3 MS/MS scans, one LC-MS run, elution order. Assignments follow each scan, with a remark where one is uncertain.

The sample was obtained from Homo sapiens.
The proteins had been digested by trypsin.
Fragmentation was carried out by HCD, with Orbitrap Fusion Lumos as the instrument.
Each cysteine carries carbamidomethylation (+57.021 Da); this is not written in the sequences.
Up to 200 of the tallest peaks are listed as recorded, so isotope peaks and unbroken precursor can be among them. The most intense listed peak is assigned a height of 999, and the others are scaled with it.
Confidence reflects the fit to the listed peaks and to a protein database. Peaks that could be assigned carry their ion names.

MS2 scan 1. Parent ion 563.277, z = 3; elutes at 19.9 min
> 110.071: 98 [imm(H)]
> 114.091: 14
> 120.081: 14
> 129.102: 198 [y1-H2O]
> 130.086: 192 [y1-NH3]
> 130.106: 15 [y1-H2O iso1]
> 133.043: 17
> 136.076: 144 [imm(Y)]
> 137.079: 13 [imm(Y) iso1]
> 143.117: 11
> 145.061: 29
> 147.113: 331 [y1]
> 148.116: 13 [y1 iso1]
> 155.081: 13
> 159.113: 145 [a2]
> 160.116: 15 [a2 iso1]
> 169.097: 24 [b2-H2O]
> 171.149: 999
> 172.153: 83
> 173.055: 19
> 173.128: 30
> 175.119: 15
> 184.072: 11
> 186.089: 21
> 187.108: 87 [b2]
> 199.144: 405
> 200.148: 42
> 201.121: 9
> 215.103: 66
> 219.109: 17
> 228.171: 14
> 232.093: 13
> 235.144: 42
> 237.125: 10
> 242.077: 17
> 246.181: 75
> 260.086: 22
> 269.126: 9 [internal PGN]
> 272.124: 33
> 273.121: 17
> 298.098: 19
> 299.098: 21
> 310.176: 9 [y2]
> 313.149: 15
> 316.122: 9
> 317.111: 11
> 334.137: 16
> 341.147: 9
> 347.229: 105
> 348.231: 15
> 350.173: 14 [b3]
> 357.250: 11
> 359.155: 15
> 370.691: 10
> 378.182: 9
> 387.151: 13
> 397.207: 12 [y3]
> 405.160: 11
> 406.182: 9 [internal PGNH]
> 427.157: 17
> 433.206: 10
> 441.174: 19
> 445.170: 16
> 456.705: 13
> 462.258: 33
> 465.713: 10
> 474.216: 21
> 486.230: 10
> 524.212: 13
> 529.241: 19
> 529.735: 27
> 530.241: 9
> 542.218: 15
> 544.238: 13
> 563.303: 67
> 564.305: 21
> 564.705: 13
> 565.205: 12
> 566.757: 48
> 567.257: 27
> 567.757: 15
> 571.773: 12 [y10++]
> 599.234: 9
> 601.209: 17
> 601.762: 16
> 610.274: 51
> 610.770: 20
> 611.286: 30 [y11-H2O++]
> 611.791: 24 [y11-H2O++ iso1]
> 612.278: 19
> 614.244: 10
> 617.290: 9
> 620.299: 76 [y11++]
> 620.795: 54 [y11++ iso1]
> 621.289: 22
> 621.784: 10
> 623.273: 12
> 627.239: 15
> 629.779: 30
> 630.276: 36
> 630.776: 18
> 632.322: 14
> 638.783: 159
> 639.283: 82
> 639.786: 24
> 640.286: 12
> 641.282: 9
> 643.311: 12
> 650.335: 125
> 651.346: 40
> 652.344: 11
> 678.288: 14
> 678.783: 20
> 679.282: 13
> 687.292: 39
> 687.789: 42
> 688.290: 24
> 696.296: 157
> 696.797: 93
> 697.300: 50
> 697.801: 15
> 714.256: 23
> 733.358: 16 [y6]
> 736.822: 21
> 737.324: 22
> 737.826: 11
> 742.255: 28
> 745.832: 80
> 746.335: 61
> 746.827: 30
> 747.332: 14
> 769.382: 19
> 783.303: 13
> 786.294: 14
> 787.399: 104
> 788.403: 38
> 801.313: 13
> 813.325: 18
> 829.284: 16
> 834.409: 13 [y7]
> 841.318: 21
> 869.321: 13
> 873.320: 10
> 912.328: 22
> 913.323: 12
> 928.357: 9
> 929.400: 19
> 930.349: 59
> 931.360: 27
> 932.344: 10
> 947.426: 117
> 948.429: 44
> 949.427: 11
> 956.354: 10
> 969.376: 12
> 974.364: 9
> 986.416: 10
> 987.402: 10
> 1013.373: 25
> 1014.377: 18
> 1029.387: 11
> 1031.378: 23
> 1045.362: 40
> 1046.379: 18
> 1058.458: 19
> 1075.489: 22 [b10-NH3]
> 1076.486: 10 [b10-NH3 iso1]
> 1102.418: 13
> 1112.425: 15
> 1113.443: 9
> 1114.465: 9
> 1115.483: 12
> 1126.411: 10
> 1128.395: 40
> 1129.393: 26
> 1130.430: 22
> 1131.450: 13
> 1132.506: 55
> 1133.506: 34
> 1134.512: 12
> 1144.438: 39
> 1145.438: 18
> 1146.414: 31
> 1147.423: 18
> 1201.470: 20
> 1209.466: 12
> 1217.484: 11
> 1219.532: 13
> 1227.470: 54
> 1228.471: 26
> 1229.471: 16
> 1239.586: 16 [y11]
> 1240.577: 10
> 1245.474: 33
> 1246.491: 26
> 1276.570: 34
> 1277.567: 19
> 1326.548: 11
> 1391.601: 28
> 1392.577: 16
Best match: SVYVPGNHTHQASYK - 55% / another sequence or form - 45%

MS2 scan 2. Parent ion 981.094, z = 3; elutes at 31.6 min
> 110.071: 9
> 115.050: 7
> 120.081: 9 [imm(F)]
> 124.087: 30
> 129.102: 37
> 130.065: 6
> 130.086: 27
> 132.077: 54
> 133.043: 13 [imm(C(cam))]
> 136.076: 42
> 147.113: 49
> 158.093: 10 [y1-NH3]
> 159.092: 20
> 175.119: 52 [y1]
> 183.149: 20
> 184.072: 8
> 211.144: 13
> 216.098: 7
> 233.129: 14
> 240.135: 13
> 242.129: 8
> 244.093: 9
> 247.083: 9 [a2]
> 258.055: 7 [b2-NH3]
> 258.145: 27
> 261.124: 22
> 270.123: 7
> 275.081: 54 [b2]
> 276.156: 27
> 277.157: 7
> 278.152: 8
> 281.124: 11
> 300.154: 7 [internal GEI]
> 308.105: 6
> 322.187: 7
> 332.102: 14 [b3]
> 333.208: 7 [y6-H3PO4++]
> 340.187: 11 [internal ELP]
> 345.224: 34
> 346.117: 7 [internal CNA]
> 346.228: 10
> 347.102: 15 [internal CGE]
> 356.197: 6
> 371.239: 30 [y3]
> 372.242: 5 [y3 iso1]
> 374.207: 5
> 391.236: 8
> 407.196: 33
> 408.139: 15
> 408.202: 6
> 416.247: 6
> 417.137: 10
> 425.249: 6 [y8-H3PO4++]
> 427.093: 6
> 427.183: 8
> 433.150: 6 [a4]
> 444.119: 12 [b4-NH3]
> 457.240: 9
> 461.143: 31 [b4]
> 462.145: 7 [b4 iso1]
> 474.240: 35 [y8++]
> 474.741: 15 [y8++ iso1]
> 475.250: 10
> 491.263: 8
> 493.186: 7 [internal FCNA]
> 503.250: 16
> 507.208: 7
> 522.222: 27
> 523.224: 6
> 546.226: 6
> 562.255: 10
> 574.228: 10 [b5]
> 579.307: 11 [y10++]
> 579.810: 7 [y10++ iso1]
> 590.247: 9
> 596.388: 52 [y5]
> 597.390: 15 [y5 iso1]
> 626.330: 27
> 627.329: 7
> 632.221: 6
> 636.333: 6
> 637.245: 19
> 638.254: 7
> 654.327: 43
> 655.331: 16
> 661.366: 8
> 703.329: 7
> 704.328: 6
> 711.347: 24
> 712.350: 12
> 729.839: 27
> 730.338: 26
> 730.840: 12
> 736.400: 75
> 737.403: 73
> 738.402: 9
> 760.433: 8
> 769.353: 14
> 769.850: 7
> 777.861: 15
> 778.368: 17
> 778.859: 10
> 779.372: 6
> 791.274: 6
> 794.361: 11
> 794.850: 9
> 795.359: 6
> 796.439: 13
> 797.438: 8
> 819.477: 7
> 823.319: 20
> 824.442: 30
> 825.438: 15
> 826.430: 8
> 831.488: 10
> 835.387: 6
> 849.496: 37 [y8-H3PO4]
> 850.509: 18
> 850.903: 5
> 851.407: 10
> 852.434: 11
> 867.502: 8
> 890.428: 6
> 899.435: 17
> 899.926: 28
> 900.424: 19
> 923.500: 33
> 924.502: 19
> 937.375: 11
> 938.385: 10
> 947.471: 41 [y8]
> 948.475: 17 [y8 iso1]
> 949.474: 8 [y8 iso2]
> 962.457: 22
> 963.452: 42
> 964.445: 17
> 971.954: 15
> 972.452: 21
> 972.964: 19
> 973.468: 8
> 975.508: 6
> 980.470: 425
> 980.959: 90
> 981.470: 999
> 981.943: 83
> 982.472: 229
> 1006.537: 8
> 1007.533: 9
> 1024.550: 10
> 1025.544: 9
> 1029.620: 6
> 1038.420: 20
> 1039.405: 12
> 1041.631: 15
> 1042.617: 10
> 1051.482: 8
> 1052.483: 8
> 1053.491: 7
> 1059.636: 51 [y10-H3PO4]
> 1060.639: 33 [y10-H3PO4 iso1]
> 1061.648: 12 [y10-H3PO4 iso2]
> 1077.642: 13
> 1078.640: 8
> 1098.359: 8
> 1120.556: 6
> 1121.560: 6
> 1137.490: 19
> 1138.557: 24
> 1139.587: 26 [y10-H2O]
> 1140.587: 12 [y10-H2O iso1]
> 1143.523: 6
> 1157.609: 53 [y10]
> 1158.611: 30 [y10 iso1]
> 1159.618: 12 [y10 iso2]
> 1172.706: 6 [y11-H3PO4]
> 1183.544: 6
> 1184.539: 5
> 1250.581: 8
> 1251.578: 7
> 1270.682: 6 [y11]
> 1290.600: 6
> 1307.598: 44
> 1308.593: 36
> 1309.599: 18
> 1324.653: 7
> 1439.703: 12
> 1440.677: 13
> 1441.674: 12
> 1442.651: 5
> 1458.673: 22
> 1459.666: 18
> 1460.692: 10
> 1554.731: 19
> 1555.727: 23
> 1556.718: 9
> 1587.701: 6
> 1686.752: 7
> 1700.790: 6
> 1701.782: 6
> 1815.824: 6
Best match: NCGEIFCNACSDNELPLPSS(ph)PKPVR - 75% / NCGEIFCNACSDNELPLPS(ph)SPKPVR - 15%
Too few site-determining ions to place the modification firmly.
Protein's organism: Homo sapiens

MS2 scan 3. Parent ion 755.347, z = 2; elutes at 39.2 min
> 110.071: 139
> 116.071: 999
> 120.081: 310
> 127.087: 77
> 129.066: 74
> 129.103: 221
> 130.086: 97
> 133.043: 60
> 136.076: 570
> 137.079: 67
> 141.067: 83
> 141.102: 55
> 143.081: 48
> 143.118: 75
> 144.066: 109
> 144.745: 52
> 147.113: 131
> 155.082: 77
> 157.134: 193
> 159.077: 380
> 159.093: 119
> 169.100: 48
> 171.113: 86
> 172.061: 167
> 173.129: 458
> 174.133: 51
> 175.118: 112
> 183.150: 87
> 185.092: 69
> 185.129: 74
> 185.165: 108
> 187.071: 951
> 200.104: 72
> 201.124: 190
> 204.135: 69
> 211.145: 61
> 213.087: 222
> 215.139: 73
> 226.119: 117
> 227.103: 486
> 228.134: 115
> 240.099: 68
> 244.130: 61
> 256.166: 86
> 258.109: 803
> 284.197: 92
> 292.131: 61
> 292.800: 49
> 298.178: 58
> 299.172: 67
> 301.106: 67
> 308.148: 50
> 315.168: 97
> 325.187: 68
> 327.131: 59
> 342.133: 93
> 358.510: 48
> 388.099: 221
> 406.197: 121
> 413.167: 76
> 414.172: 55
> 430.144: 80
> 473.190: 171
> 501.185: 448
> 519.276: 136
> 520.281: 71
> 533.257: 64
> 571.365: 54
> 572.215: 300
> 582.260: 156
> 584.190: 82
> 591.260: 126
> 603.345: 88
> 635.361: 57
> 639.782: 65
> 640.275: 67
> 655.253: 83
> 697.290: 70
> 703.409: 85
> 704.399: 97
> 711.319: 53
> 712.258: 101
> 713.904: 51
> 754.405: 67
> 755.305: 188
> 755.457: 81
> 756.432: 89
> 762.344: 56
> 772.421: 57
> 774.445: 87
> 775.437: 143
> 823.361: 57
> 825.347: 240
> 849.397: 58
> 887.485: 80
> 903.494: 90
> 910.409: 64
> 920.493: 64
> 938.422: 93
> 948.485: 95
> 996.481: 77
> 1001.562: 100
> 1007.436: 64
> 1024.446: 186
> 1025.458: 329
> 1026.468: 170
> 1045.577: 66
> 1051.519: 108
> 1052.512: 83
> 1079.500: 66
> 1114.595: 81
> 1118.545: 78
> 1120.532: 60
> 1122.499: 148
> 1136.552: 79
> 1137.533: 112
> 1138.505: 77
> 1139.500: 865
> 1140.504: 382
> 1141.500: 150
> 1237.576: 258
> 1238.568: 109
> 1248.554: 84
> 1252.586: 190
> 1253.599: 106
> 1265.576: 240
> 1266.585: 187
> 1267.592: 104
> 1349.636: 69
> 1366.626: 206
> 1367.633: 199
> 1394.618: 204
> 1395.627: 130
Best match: none found